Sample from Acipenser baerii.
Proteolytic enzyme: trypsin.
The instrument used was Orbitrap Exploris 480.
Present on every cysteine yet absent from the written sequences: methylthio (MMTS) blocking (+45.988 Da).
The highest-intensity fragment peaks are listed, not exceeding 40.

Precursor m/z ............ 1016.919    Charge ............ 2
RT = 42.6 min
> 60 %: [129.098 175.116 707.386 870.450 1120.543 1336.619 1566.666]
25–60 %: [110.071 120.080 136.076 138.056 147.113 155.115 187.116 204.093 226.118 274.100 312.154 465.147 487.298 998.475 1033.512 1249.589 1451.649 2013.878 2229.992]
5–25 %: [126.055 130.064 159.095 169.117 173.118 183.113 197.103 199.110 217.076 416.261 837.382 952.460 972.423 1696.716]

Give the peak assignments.
175.116: y1 +R; 416.261: y4 +GAL; 487.298: y5 +A; 707.386: y7 +GY; 870.450: y8 +Y; 1033.512: y9 +Y; 1120.543: y10 +S; 1249.589: y11 +E; 136.076: imm(Y)

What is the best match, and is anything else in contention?
CLENDYESYYGYAGALR (0.99)

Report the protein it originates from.
Serotransferrin-2 (tf2, A0AAD8DEM1, Acipenser oxyrinchus), residues 524 to 540.

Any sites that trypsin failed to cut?
Zero missed sites.